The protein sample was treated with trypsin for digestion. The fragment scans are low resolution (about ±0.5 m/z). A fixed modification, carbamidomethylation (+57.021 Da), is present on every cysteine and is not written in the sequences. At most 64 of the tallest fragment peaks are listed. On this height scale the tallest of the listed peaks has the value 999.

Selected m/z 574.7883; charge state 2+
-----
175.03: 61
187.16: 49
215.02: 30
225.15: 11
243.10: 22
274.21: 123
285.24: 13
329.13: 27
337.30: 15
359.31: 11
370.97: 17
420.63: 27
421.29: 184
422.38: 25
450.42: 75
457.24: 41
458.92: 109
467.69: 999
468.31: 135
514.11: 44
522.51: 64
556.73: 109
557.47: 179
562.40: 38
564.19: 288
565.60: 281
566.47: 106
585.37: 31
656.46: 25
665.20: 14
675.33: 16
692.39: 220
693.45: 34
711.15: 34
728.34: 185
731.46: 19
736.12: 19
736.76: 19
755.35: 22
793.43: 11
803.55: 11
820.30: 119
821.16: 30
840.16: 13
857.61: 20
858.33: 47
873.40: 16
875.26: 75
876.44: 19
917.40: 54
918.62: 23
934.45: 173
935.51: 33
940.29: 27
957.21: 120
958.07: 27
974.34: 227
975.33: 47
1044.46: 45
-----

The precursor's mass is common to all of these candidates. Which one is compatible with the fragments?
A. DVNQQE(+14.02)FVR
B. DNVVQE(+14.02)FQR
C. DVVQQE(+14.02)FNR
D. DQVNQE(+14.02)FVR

Answer: A (DVNQQE(+14.02)FVR). Matched fragment ions of the b and y series: 15 for A, 6 for B, 5 for C and 10 for D.

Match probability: 0.90
Labelled peaks: y1 (175.03), a2 (187.16), b2 (215.02), y2 (274.21), b3 (329.13), y3 (421.29), y3 13C (422.38), b4 (457.24), y7-H2O(2+) (458.92), y7(2+) (467.69), y4 (564.19), p-H2O(2+) (565.60), b5 (585.37), y5 (692.39), y5 13C (693.45), b6-NH3 (711.15), b6 (728.34), y6 (820.30), y6 13C (821.16), b7-NH3 (858.33), b7 (875.26), b7 13C (876.44), y7-NH3 (917.40), y7 (934.45), y7 13C (935.51), b8-NH3 (957.21), b8-NH3 13C (958.07), b8 (974.34), b8 13C (975.33)